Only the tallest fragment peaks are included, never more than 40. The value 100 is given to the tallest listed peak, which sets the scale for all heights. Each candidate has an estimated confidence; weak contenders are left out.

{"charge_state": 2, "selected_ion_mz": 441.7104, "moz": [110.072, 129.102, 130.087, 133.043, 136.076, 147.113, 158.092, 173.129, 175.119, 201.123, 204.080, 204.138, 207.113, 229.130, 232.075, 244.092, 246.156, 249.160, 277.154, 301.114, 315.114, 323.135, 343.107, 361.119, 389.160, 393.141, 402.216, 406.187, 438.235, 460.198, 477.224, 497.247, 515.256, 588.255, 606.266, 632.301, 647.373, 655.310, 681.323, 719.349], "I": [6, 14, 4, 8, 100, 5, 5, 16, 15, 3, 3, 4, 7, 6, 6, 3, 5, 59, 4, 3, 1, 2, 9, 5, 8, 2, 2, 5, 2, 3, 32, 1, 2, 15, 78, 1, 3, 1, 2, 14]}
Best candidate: YIEAC[Carbamidomethyl]AR [very strong, 99%]
Modifications: carbamidomethylation on C5
Theoretical neutral mass: 881.4065 Da
Backbone bonds with an ion: 6 of 6
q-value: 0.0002
Protein: UDP-glucose 6-dehydrogenase (Ugdh, O70475)
Species: Mus musculus
Order not shown by the fragments: none
Assigned peaks: 133.043 imm C(cam), 136.076 imm Y, 158.092 y1-NH3+, 175.119 y1+, 204.080 internal AC[Carbamidomethyl]-CO, 229.130 y2-NH3+, 232.075 internal AC[Carbamidomethyl], 246.156 y2+, 249.160 a2+, 277.154 b2+, 343.107 internal EAC[Carbamidomethyl]-H2O, 361.119 internal EAC[Carbamidomethyl], 389.160 y3-NH3+, 406.187 y3+, 460.198 y4-NH3+, 477.224 y4+, 588.255 y5-H2O+, 606.266 y5+, 719.349 y6+

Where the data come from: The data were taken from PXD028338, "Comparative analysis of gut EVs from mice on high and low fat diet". The sample derives from Mus musculus. The sample: material: small intestine-derived extracellular vesicles; treatment: high-fat diet; extract: ultracentrifugation and sucrose cushion EV pellet. The protease here was trypsin. Instrument: Q Exactive HF.